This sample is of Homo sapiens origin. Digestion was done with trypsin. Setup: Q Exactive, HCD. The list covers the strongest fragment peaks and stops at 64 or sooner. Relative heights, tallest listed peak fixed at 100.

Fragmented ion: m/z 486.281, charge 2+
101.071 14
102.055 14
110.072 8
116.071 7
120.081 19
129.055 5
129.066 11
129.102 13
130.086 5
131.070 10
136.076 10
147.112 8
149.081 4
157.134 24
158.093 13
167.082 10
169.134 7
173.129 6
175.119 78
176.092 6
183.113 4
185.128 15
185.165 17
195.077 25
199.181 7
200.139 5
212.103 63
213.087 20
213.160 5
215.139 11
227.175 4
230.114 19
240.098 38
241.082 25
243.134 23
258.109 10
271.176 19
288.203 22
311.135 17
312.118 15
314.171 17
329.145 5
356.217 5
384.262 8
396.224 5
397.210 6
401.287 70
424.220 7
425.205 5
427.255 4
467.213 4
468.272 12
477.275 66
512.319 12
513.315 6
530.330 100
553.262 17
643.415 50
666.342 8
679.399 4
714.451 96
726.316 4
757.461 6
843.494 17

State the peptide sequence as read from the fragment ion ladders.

Precursor record: m/z 486.281 | charge 2+ | neutral mass 970.547 Da.

From the C-terminus, the y series, with water plus one proton (19.018) as its origin:
y1 175.119: +156.101 = R
y2 288.203: +113.084 = L/I
y3 401.287: +113.084 = L/I
y4 530.330: +129.043 = E
y5 643.415: +113.085 = L/I
y6 714.451: +71.036 = A
Step from the final y ion to the whole peptide (MH+): 257.10 = a gap that fits A + W, or E + Q (order open)

b ions: N-terminus first, starting mass one proton (1.007):
b2 258.109: +257.102 = a gap that fits A + W, or E + Q (order open)
b3 329.145: +71.036 = A

These steps get as far as [257.102 Da]ALELLR, leaving the gaps open. L stands for leucine or isoleucine, which have the same mass.

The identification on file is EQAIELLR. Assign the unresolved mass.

257.102 Da is EQ, whose residues add up to 257.101.
Total: 970.545 Da calculated, 970.547 Da from the precursor.

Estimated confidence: 0.95
Explained peaks: 101.071 Imm-Q, 102.055 a1, 157.134 int. AI-CO, 158.093 y1-NH3, 175.119 y1, 185.128 int. AI, 199.181 int. LL-CO, 215.139 int. IE-CO, 227.175 int. LL, 230.114 a2, 240.098 b2-H2O, 241.082 b2-NH3, 243.134 int. IE, 258.109 b2, 271.176 y2-NH3, 288.203 y2, 311.135 b3-H2O, 312.118 b3-NH3, 314.171 int. AIE, 329.145 b3, 356.217 int. IEL, 384.262 y3-NH3, 401.287 y3, 424.220 b4-H2O, 425.205 b4-NH3, 427.255 int. AIEL, 477.275 precursor-H2O(2+), 512.319 y4-H2O, 530.330 y4, 553.262 b5-H2O, 643.415 y5, 666.342 b6-H2O, 714.451 y6